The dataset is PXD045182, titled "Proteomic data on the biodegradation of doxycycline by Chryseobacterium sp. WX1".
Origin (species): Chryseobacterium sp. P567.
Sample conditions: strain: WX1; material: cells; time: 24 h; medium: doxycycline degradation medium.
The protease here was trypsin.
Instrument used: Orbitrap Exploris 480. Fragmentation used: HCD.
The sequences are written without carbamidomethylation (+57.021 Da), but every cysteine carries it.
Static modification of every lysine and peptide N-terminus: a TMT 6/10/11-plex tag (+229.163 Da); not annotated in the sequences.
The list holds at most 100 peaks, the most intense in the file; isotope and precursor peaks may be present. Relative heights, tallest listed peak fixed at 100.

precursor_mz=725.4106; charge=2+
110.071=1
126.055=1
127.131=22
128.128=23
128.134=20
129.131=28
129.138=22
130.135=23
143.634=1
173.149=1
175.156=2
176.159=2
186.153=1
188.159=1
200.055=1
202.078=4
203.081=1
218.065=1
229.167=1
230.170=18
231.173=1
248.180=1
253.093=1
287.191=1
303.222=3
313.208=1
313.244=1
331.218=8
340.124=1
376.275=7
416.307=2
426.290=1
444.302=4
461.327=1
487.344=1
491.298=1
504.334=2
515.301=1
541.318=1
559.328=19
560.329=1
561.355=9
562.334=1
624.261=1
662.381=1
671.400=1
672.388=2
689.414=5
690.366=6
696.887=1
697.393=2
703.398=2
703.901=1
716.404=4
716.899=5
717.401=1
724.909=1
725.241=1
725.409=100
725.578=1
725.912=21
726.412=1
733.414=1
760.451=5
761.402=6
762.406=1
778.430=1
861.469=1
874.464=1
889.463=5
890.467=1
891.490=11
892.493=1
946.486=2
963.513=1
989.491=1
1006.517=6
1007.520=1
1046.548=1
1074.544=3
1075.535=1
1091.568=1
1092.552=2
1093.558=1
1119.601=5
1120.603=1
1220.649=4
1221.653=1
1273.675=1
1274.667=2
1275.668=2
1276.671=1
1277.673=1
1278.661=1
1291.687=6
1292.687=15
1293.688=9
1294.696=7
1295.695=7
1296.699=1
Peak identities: 376.275 (y1+ +K); 504.334 (y2+ +Q); 561.355 (y3+ +G); 689.414 (y4+ +Q); 760.451 (y5+ +A); 891.490 (y6+ +M); 1006.517 (y7+ +D); 1119.601 (y8+ +I); 331.218 (b1+ +T); 444.302 (b2+ +I); 559.328 (b3+ +D); 690.366 (b4+ +M); 761.402 (b5+ +A); 889.463 (b6+ +Q); 946.486 (b7+ +G); 1074.544 (b8+ +Q); 671.400 (y4-H2O+); 672.388 (y4-NH3+); 874.464 (y6-NH3+); 989.491 (y7-NH3+); 426.290 (b2-H2O+); 541.318 (b3-H2O+); 303.222 (a1+); 416.307 (a2+); 733.414 (a5+); 861.469 (a6+); 1046.548 (a8+); 716.404 (parent-H2O++); 716.899 (parent-NH3++); 725.409 (parent++); 230.170 (intact tag); 127.131 (tag reporter); 128.128 (tag reporter); 128.134 (tag reporter); 129.131 (tag reporter); 129.138 (tag reporter); 130.135 (tag reporter); 231.173 (intact tag M+1); 560.329 (b3+ M+1); 717.401 (parent-NH3++ M+1); 725.912 (parent++ M+1); 726.412 (parent++ M+2); 762.406 (b5+ M+1); 890.467 (b6+ M+1); 892.493 (y6+ M+1); 1007.520 (y7+ M+1); 1120.603 (y8+ M+1)
Best candidate: TIDMAQGQK (confident, 99%)
Modifications: only the fixed ones
Calculated monoisotopic mass: 1448.8063 Da
Error: +0.2 ppm
Bonds covered: 8 of 8
Residues whose order the peaks leave open: none